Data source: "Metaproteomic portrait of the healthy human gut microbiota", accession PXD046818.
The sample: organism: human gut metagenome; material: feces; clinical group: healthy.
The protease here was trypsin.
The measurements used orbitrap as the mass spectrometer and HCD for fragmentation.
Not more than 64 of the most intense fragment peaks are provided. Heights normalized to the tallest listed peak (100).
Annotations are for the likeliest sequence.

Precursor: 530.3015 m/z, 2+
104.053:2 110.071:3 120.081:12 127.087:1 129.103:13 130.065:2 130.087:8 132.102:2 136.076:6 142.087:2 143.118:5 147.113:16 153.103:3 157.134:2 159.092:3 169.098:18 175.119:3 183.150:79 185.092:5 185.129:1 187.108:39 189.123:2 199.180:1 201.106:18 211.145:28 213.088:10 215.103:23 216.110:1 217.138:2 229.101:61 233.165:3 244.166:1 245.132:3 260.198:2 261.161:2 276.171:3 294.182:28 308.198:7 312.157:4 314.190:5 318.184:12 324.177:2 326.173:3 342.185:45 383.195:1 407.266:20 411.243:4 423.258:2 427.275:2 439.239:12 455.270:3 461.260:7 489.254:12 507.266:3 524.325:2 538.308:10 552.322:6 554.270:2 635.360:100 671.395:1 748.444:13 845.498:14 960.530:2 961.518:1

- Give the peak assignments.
  104.05: M immonium
120.08: F immonium
129.10: y1-H2O
130.09: y1-NH3
147.11: y1
183.15: internal PL-CO
185.09: internal DP-CO
187.11: a2
201.11: internal PM-CO
211.15: internal PL
213.09: internal DP
215.10: b2
217.14: internal MI-CO
229.10: internal PM
233.17: internal IF-CO
245.13: internal MI
261.16: internal IF
276.17: y2-H2O
294.18: y2
308.20: internal PLP
312.16: b3
318.18: y5^2
326.17: internal DPL
342.19: internal LPM
407.27: y3
439.24: internal PLPM
455.27: internal LPMI
489.25: internal PMIF
538.31: y4
552.32: internal PLPMI
635.36: y5
748.44: y6
845.50: y7
960.53: y8

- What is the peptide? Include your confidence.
  VDPLPMIFK
Estimated probability: 0.99

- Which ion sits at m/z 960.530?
  m/z 960.530 is due to y8, that is, the last 8 residues (DPLPMIFK), charge 1+.

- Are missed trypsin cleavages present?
  Missed cleavages: none.

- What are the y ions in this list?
  y1, y2, y3, y4, y5, y6, y7 and y8.